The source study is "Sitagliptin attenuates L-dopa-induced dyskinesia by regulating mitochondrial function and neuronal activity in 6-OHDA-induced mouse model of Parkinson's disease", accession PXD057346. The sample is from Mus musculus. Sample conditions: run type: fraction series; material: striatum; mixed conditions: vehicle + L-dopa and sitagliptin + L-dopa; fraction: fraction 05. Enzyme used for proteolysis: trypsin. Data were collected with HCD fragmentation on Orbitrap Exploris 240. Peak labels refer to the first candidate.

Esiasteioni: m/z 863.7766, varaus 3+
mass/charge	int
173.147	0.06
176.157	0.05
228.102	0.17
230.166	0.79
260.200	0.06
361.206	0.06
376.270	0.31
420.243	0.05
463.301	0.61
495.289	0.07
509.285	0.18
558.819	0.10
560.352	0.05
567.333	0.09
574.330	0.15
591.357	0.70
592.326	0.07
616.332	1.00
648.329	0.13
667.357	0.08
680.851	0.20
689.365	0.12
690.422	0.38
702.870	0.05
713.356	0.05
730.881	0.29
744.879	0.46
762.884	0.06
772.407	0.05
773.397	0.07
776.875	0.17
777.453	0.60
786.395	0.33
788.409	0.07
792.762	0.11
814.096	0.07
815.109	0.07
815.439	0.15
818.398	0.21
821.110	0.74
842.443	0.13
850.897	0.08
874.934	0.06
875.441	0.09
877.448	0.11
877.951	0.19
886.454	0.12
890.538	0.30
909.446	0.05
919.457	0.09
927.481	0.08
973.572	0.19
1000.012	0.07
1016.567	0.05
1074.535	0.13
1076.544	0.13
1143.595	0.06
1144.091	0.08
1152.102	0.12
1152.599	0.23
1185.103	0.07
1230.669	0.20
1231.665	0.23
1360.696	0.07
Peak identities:
| m/z | ion |
|---|---|
| 230.166 | intact tag |
| 361.206 | b1 |
| 376.270 | y1 |
| 420.243 | a2 |
| 463.301 | y2 |
| 574.330 | y3-NH3 |
| 591.357 | y3 |
| 592.326 | int SM(ox)K(tmt) |
| 648.329 | b7^2+ |
| 690.422 | y4 |
| 776.875 | b9^2+ |
| 777.453 | y5 |
| 842.443 | precursor-CH4SO^3+ |
| 890.538 | y6 |
| 973.572 | y7-CH4SO |
| 1230.669 | y9-CH4SO |
| 1231.665 | y9-CH4SO isotope |
| 1360.696 | b8-CH4SO |
Putative IDs:
1) (tmt)-MSM(ox)K(tmt)EVDEQM(ox)LSVQSK(tmt) 0.80
2) (tmt)-M(ox)SMK(tmt)EVDEQM(ox)LSVQSK(tmt) 0.20
Too few site-determining ions to place the modification firmly.
Taxon: Mus musculus | Measured neutral mass: 2588.308 Da